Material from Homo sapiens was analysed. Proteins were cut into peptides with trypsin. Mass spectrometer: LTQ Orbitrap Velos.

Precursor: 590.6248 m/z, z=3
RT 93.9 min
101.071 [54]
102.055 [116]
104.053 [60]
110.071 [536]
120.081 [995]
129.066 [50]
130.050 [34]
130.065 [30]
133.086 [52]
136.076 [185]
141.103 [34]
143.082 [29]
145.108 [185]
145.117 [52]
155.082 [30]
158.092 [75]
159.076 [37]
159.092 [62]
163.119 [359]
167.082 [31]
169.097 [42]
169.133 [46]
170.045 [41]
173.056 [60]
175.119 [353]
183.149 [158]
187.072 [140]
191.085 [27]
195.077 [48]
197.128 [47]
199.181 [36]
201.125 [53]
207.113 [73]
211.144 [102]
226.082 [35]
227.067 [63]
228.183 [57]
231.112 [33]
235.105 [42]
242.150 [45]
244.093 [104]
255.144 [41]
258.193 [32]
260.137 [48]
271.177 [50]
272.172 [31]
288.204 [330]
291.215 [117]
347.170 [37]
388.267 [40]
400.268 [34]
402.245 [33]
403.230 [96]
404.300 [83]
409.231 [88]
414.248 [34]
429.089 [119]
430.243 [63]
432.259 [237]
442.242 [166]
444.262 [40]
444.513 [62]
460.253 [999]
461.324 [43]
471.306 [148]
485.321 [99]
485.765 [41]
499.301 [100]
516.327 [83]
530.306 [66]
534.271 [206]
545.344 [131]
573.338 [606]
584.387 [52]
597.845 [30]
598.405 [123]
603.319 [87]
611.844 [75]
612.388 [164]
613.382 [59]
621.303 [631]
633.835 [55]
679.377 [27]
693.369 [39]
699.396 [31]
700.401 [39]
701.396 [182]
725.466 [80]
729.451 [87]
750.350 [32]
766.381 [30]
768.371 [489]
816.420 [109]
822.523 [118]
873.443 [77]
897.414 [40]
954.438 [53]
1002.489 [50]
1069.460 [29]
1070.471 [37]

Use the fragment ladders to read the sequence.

The precursor sits at m/z 590.6248 with charge 3+, so the neutral mass is 1768.853 Da.

y ladder from the C-terminus, baseline water + proton = 19.018:
y1 175.119: +156.101 = R
y2 288.204: +113.085 = L/I
y3 403.230: +115.026 = D
y4 534.271: +131.041 = M
y5 621.303: +87.032 = S
y6 768.371: +147.068 = F
y7 897.414: +129.043 = E
y8 954.438: +57.024 = G
y9 1069.460: +115.022 = D
From the last y ion to the whole peptide (MH+): 700.40 = a gap (residues unknown)

b series | from N-terminus | start H+ (1.007):
b1 260.137: +259.130 = D with the terminal +144.10
b2 347.170: +87.033 = S
b3 460.253: +113.083 = L/I
b4 573.338: +113.085 = L/I
b5 701.396: +128.058 = Q
b6 816.420: +115.024 = D
b7 873.443: +57.023 = G
b8 1002.489: +129.046 = E

We match the spectrum to [iTRAQ4plex]-DSLLQDGEFSMDLR, calculated mass 1768.842 Da. Telling L from I takes more than these masses.

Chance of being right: 0.90
Fragment ions: Imm-Q 101.071 | Imm-E 102.055 | Imm-M 104.053 | Imm-F 120.081 | y1-NH3 158.092 | internal-GE-CO 159.076 | internal-DG 173.056 | y1 175.119 | internal-GE 187.072 | internal-SL 201.125 | internal-LQ 242.150 | internal-QD 244.093 | b1 260.137 | y2-NH3 271.177 | y2 288.204 | b2 347.170 | y3 403.230 | a3 432.259 | b3-H2O 442.242 | b3 460.253 | y4 534.271 | a4 545.344 | b4 573.338 | y5 621.303 | b5 701.396 | y6 768.371 | b6 816.420 | b7 873.443 | y7 897.414 | y8 954.438 | b8 1002.489 | y9 1069.460 | y9 13C 1070.471